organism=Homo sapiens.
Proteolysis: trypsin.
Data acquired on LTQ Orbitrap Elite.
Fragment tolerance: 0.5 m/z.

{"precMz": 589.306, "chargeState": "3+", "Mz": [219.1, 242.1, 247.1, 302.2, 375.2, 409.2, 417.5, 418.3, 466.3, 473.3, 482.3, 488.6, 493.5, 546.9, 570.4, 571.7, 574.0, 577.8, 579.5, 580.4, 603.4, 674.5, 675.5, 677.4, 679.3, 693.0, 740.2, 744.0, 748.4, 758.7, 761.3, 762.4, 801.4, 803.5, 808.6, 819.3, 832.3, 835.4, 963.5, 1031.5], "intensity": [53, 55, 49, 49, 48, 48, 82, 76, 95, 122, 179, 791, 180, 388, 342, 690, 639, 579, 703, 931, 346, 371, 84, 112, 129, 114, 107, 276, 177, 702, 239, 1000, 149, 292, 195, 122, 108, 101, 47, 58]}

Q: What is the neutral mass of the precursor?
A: Computed: 1764.896 Da. Method: (m/z − 1.00728) × 3.

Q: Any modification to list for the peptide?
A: Yes, namely a SILAC label on K1 and a SILAC label on K15.

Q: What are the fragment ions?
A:
| m/z | ion |
|---|---|
| 603.4 | y5+ |
| 302.2 | y5++ |
| 674.5 | y6+ |
| 803.5 | y7+ |
| 466.3 | y8++ |
| 375.2 | b3+ |
| 748.4 | b6+ |
| 835.4 | b7+ |
| 963.5 | b8+ |
| 482.3 | b8++ |
| 546.9 | b9++ |
| 409.2 | b7-H2O++ |
| 219.1 | a2+ |
| 473.3 | b4-NH3+ or b8-H2O++ |
| 808.6 | b14++ or y14-H2O++ |
| 675.5 | y6+ iso1 |

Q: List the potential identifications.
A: K[+4.0251]NQDEESQEAPELLK[+4.0251]
Estimated probability: 99%
Alternatives: none

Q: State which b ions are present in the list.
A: b3, b6, b7, b8 and b9.

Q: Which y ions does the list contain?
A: y5, y6, y7 and y8.

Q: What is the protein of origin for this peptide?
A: ATP-binding cassette sub-family F member 1 (ABCF1, Q8NE71), residues 589 to 603.